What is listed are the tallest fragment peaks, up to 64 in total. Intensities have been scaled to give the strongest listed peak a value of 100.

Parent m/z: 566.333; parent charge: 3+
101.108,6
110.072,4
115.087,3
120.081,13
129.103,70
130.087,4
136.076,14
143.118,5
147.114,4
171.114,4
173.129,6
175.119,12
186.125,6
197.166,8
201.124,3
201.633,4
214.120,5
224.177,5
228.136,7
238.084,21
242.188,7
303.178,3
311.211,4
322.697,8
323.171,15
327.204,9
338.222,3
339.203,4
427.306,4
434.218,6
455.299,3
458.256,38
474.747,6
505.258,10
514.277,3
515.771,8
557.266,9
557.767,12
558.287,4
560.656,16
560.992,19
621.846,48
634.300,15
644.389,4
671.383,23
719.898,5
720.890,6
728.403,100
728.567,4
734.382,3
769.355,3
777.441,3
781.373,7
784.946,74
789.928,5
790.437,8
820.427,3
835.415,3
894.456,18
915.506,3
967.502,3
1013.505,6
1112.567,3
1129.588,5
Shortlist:
1) KLNVLVDAAELEARR - almost certain
Modified residues: none
Calculated monoisotopic mass: 1695.9632 Da
Matched intensity: 58%
Bond coverage: 9 of 14
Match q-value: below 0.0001
Order not fixed by the main ion series: L5-V6, A8-E10, L11-E12, A13-R14
Ions assigned: y1 (175.119); y3++ (201.633); y5 (644.389); y5++ (322.697); y8 (915.506); y8++ (458.256); y9++ (515.771); y11++ (621.846); y12++ (671.383); y13++ (728.403); y14++ (784.946); b2 (242.188); b4 (455.299); y4-NH3 (514.277); y9-NH3 (1013.505); y10-NH3 (1112.567); y13-NH3++ (719.898); b2-H2O (224.177); b3-H2O (338.222); b3-NH3 (339.203); a1 (101.108); a4 (427.306); parent-NH3+++ (560.656); internal-NV-CO (186.125); internal-NV (214.120); internal-LN (228.136); internal-LNV (327.204); parent-NH3+++ isotope (560.992)

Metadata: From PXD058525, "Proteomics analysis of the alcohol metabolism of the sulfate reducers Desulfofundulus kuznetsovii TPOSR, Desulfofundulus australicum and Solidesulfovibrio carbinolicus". Conditions of this sample: material: cells; genotype: wild type; treatment: electron donor: methanol; dose: 20 mM; medium: sulfate basal medium with cobalt and vitamin B12; time: mid-exponential phase. Protease used: trypsin. The measurements used Orbitrap Exploris 480 as the mass spectrometer and HCD for fragmentation.